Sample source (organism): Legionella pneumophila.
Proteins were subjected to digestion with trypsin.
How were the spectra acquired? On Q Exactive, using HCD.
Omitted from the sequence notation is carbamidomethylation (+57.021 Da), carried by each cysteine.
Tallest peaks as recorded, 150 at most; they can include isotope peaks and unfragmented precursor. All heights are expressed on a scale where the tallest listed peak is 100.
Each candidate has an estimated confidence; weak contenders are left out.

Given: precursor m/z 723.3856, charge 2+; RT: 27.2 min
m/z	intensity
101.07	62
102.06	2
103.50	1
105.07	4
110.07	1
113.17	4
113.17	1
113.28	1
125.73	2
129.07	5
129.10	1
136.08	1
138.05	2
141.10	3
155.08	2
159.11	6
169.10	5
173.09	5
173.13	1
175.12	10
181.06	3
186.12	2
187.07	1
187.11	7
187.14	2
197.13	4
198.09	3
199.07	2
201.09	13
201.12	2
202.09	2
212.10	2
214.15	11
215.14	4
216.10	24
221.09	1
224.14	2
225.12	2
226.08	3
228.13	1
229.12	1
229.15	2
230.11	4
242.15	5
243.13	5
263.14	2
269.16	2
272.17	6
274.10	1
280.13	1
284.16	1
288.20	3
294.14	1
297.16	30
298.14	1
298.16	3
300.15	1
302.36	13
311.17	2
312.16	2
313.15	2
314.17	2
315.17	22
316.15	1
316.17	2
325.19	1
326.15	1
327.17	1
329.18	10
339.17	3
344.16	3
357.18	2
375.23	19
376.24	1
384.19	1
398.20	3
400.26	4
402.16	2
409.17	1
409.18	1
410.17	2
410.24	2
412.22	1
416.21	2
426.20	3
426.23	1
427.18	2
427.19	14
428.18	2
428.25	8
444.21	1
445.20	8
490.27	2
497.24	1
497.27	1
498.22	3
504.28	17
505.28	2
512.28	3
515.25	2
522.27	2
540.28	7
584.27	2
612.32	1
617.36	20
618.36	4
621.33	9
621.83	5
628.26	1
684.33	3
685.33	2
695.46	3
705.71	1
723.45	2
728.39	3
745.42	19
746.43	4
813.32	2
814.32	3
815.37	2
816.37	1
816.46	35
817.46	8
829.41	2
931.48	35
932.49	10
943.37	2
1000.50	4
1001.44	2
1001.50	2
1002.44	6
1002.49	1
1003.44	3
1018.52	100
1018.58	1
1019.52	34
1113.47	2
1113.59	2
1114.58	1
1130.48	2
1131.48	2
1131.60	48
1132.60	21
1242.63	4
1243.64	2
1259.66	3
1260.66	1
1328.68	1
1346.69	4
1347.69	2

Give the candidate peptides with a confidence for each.
VSQLSDAQLESLR
P(correct): 99%

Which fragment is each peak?
y1 at 175.12; y2 at 288.20; y3 at 375.23; y4 at 504.28; y5 at 617.36; y6 at 745.42; y7 at 816.46; y8 at 931.48; y9 at 1018.52; y10 at 1131.60; y11 at 1259.66; y12 at 1346.69; b2 at 187.11; b3 at 315.17; b4 at 428.25; b8 at 829.41; y6-NH3 at 728.39; y9-H2O at 1000.50; y10-H2O at 1113.59; y10-NH3 at 1114.58; y11-NH3 at 1242.63; y11-H2O^2 at 621.33; y12-H2O at 1328.68; b2-H2O at 169.10; b3-H2O at 297.16; b3-NH3 at 298.14; b4-H2O at 410.24; b5-H2O at 497.27; a2 at 159.11; a4 at 400.26; int. LS-CO at 173.13; int. DA at 187.07; int. SQ-H2O at 198.09; int. LS at 201.12; int. QL-CO at 214.15; int. LE-CO at 215.14; int. SQ at 216.10; int. LE-H2O at 225.12; int. QL at 242.15; int. LE at 243.13; int. SDA at 274.10; int. SQL-H2O at 311.17; int. LSD at 316.15; int. SQL at 329.18; int. SDAQ at 402.16; int. SQLS at 416.21; int. QLSD at 444.21; immonium Q at 101.07; immonium E at 102.06; b3-H2O+i at 298.16; b3+i at 316.17; y3+i at 376.24; y4+i at 505.28; y5+i at 618.36; y11-H2O^2+i at 621.83; y6+i at 746.43; y7+i at 817.46; y8+i at 932.49; y9-H2O+i at 1001.50; y9+i at 1019.52; y10+i at 1132.60; y11-NH3+i at 1243.64; y11+i at 1260.66; y12+i at 1347.69